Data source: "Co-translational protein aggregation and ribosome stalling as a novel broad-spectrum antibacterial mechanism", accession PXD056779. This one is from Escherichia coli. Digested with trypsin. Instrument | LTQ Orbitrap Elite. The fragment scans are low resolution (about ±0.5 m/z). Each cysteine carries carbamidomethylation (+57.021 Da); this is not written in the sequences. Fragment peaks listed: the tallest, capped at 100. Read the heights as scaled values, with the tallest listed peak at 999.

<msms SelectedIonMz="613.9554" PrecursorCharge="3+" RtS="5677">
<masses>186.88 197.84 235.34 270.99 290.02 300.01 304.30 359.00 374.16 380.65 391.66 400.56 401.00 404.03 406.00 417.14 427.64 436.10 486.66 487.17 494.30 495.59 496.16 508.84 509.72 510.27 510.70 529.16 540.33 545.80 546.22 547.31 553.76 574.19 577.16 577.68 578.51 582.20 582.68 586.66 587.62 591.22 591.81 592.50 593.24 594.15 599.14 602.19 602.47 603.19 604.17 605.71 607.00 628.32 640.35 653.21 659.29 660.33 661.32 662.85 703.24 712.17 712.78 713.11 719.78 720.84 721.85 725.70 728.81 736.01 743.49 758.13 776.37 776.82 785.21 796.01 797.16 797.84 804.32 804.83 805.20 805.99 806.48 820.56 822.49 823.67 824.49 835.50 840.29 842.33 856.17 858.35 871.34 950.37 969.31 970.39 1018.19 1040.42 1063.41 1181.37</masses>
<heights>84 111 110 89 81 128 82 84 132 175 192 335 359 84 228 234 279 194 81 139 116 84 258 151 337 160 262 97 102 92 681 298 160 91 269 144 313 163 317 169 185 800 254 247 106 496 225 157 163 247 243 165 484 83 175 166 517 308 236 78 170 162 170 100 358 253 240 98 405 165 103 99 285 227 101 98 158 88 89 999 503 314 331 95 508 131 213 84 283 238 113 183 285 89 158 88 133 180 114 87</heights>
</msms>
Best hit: CAGINHM(+15.99)AFYLELER
Estimated confidence: 99%
Next best: n/a
Modified residues: oxidation on M7
Monoisotopic mass: 1838.8444 Da
Matched intensity: 34%
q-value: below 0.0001
Organism: Escherichia coli
Interpreted peaks: 304.30 (y2), 401.00 (b7^2), 417.14 (y3), 509.72 (b9^2), 546.22 (y4), 547.31 (y4 13C), 591.22 (b10^2), 594.15 (y9^2), 653.21 (b6), 659.29 (y5), 662.85 (y10^2), 719.78 (y11^2), 776.37 (y12^2), 804.83 (y13^2), 822.49 (y6), 823.67 (y6 13C), 840.29 (y14^2), 871.34 (b8), 1040.42 (y8), 1181.37 (b10)